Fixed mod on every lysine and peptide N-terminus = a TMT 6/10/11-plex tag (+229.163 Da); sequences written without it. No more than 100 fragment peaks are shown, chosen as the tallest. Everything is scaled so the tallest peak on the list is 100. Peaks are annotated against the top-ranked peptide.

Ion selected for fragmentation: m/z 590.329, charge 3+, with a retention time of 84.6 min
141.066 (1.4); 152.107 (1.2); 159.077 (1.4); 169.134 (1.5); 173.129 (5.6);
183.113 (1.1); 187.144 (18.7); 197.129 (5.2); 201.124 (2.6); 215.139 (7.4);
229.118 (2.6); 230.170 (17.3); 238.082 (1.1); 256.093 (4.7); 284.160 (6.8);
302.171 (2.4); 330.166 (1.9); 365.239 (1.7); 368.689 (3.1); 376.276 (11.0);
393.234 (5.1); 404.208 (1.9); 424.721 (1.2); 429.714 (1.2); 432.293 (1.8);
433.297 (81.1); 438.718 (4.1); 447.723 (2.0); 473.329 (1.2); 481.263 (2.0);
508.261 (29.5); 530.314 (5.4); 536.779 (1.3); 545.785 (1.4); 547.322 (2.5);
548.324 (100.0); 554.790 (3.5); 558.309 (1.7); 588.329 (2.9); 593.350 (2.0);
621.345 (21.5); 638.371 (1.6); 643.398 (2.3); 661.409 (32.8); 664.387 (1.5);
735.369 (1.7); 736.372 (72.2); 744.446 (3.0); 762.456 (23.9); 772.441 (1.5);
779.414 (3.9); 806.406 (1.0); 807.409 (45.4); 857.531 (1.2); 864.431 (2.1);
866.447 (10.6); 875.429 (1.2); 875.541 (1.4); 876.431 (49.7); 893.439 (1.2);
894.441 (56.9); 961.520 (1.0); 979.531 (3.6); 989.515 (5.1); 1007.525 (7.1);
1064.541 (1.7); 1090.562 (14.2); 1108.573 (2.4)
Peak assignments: {"y3": 548.324, "y2": 433.297, "b4": 736.372, "b6": 894.441, "b6-H2O": 876.431, "b5": 807.409, "y4": 661.409, "b2": 508.261, "y5": 762.456, "b3": 621.345, "int. LT-CO": 187.144, "cleaved tag": 230.170, "b8-H2O": 1090.562, "y1": 376.276, "a6": 866.447, "int. LT": 215.139, "b7": 1007.525, "int. SLT-H2O": 284.160, "int. SL-CO": 173.129, "y3-H2O": 530.314, "int. LT-H2O": 197.129, "b1": 393.234, "b7-H2O": 989.515, "a5": 779.414, "a7": 979.531, "y5-H2O": 744.446, "int. DI": 229.118, "int. SL": 201.124, "b8": 1108.573, "int. SLT": 302.171, "y4-H2O": 643.398, "a3": 593.350, "int. TLD": 330.166, "a1": 365.239, "int. AS-H2O": 141.066, "int. AS": 159.077, "y6": 875.541, "y6-H2O": 857.531, "int. SL-H2O": 183.113}
Sequence: YDIDASLTLDGK
Probability correct: 99%
Close rivals: none found
PTMs: only the fixed ones
Intensity explained: 92%
Bonds covered: 11 of 11
Organism: Drosophila melanogaster
Precursor neutral mass: 1767.965 Da

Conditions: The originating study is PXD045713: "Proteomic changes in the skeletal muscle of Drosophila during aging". Origin (species): Drosophila melanogaster. Conditions of this sample: run type: fraction series; strain: w1118; material: thorax (skeletal muscle), male; mixed conditions: age 1 week and 8 weeks; fraction: 13. Enzymatic digestion was performed using trypsin. Mass spectrometer: Orbitrap Fusion. Fragmentation method: HCD.